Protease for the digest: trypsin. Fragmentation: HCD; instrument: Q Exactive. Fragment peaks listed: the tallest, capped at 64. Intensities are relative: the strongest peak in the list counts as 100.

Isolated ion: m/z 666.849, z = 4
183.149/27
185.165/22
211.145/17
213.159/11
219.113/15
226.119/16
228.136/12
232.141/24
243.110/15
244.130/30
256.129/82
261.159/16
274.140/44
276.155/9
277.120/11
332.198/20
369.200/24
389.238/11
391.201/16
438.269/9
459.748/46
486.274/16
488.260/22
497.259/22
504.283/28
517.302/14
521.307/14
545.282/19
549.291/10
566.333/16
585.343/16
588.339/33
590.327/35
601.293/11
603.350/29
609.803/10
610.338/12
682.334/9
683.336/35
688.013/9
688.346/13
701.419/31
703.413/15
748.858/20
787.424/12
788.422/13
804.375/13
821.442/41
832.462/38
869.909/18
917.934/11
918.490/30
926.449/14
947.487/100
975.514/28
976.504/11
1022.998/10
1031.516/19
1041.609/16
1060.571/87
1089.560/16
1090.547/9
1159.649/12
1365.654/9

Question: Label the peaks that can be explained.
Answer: 232.141 [y(2) +GR], 369.200 [y(3) +H], 497.259 [y(4) +Q], 610.338 [y(5) +I], 821.442 [y(7) +PN], 918.490 [y(8) +P], 459.748 [y(8)++], 975.514 [y(9) +G], 488.260 [y(9)++], 1089.560 [y(10) +N], 545.282 [y(10)++], 609.803 [y(11)++ +E], 1365.654 [y(12) +F], 683.336 [y(12)++], 748.858 [y(13)++ +M], 869.909 [y(15)++ +NQ], 926.449 [y(16)++ +L], 1031.516 [y(18)++ +PI], 688.013 [y(18)+++], 244.130 [b(3) +TAA], 391.201 [b(4) +F], 504.283 [b(5) +L], 603.350 [b(6) +V], 601.293 [y(11)-NH3++], 804.375 [y(14)-NH3++], 917.934 [y(16)-NH3++], 1022.998 [y(18)-NH3++], 226.119 [b(3)-H2O], 486.274 [b(5)-H2O], 585.343 [b(6)-H2O], 183.149 [int PI-CO], 185.165 [int LV-CO], 211.145 [int PI], 213.159 [int LV], 219.113 [int AF], 228.136 [int LN], 243.110 [int NQ], 261.159 [int FL], 277.120 [int FE], 332.198 [int AFL], 438.269 [int PILN], 566.333 [int PILNQ], 688.346 [y(18)+++ iso1]

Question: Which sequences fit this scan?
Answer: TAAFLVPILNQMFENGPPNIQHGR
ID confidence: secure, 99%
Probable second peptide in the scan: SSVLDMLAQLEK (2+, m/z 667.35): 274.140 [b(3)], 276.155 [y(2)], 389.238 [y(3)], 517.302 [y(4)], 588.339 [y(5)], 701.419 [y(6)], 832.462 [y(7)], 947.487 [y(8)], 1060.571 [y(9)]